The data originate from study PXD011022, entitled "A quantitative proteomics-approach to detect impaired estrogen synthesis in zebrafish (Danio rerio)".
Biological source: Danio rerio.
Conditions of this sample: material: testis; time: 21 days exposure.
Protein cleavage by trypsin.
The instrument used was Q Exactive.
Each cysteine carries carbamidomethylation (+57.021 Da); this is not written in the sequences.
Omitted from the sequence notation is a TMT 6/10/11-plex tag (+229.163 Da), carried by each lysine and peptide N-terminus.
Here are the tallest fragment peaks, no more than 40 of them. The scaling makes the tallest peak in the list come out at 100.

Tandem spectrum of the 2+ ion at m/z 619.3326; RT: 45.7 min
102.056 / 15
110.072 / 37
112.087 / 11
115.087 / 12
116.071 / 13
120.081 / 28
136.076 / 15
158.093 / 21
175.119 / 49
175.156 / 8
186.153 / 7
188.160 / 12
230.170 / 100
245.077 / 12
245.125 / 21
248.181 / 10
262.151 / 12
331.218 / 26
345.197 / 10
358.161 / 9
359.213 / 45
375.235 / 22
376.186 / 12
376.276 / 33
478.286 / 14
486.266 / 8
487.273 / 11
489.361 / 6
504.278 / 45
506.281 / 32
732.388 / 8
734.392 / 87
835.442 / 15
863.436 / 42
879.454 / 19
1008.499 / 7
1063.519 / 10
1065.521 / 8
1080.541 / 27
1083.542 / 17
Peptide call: EFLDEISR
Confidence in the match: 0.99
Formula: C52[13C]4H89N12[15N]O18 | Bonds covered: 6 of 7 | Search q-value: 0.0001 | From protein: Tudor domain-containing protein 7A (tdrd7a, A6NAF9) | Species: Danio rerio | Residues whose order the peaks leave open: L3-D4
Assigned peaks: [(175.119, "y(1)"), (262.151, "y(2)"), (375.235, "y(3)"), (504.278, "y(4)"), (732.388, "y(6)"), (879.454, "y(7)"), (359.213, "b(1)"), (506.281, "b(2)"), (734.392, "b(4)"), (863.436, "b(5)"), (158.093, "y(1)-NH3"), (245.125, "y(2)-NH3"), (486.266, "y(4)-H2O"), (331.218, "a(1)"), (478.286, "a(2)"), (835.442, "a(5)"), (245.077, "int(DE)"), (358.161, "int(LDE)"), (376.186, "int(FLD)"), (102.056, "immonium E"), (112.087, "immonium R-NH3"), (120.081, "immonium F"), (230.170, "whole tag")]